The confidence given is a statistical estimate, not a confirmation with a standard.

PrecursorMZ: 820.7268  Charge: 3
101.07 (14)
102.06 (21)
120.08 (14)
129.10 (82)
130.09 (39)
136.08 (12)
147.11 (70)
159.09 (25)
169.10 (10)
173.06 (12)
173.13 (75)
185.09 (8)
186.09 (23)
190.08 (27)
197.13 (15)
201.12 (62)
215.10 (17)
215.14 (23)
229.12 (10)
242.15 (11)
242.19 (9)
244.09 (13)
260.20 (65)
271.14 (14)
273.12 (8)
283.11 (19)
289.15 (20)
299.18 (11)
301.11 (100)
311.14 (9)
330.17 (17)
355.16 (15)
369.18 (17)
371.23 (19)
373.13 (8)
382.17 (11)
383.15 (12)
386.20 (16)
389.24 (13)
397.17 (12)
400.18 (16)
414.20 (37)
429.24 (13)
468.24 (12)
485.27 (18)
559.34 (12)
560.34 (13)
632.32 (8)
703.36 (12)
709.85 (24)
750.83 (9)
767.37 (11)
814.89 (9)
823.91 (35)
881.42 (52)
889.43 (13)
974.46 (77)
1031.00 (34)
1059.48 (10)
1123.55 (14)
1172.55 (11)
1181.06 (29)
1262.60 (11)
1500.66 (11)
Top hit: VN[+0.9840]GQLWDLDRPFEGEANEEIK
How sure: very strong, 99%
Mods: deamidation on N2
Elemental formula: C108H162N28O38
Calculated mass: 2459.1605 Da
Precursor error: -0.8 ppm
Share of listed intensity explained: 71%
Bonds covered: 16 of 20
Measured neutral mass: 2459.159 Da
Explained peaks: 101.07 (imm Q), 102.06 (imm E), 120.08 (imm F), 129.10 (y1-H2O+), 130.09 (y1-NH3+), 147.11 (y1+), 159.09 (imm W), 173.06 (int(N[+0.9840]G)), 186.09 (int(GQ)), 201.12 (int(DL-CO)), 215.10 (b2+), 229.12 (int(DL)), 242.15 (int(QL)), 242.19 (y2-H2O+), 244.09 (int(NE)), 260.20 (y2+), 301.11 (int(N[+0.9840]GQ)), 371.23 (y3-H2O+), 373.13 (int(NEE)), 382.17 (b4-H2O+), 383.15 (b4-NH3+), 389.24 (y3+), 400.18 (b4+), 414.20 (int(N[+0.9840]GQL)), 632.32 (y5+), 703.36 (y6+), 709.85 (y12++), 767.37 (y13++), 814.89 (b14++), 823.91 (y14++), 881.42 (y15++), 889.43 (y8+), 974.46 (y16++), 1031.00 (y17++), 1123.55 (y19++), 1172.55 (y20-NH3++), 1181.06 (y20++), 1262.60 (y11+)

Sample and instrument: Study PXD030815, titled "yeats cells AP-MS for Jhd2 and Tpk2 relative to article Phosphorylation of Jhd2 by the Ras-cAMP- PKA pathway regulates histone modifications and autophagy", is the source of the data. This one is from Saccharomyces cerevisiae. The peptides result from digestion with trypsin. These are HCD spectra acquired on Q Exactive HF.